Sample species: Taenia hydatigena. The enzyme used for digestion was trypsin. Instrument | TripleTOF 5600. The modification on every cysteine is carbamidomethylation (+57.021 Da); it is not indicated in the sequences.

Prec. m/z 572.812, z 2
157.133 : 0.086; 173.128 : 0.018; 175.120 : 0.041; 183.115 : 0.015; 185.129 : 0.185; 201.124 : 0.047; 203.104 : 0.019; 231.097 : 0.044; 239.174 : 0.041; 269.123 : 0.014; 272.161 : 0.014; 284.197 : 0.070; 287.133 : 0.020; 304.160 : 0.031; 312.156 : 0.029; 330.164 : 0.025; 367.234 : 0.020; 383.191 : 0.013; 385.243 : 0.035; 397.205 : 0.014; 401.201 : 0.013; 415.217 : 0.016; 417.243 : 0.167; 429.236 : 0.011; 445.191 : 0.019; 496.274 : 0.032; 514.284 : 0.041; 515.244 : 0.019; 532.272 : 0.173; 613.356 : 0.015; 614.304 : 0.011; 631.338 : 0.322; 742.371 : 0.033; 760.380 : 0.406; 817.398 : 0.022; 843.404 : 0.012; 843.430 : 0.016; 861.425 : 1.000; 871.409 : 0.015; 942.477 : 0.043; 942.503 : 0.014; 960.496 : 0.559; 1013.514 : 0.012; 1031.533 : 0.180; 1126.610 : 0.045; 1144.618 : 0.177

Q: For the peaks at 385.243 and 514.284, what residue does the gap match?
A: Peak-to-peak difference 129.041; matches glutamate (E), residue mass 129.043.

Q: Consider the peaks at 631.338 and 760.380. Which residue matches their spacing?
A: A residue mass of 129.043, that of glutamate (E), matches the observed gap of 129.042.

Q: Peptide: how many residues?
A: 10 residues in total.

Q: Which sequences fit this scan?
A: LAVTEVDLER
Match confidence: 0.99

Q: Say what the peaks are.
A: 157.133 is a(2) | 173.128 is internal VT-CO | 175.120 is y(1) | 185.129 is b(2) | 201.124 is internal VT | 203.104 is internal TE-CO | 231.097 is internal TE | 272.161 is internal AVT | 284.197 is b(3) | 287.133 is y(2)-NH3 | 304.160 is y(2) | 312.156 is internal VTE-H2O | 330.164 is internal VTE | 367.234 is b(4)-H2O | 385.243 is b(4) | 401.201 is internal AVTE | 417.243 is y(3) | 429.236 is internal VTEV | 445.191 is internal TEVD | 496.274 is b(5)-H2O | 514.284 is b(5) | 515.244 is y(4)-NH3 | 532.272 is y(4) | 613.356 is b(6) | 631.338 is y(5) | 742.371 is y(6)-H2O | 760.380 is y(6) | 861.425 is y(7) | 942.477 is y(8)-H2O | 960.496 is y(8) | 1013.514 is y(9)-H2O | 1031.533 is y(9) | 1144.618 is parent

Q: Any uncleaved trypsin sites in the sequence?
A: None were missed.

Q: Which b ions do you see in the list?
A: b2, b3, b4, b5 and b6.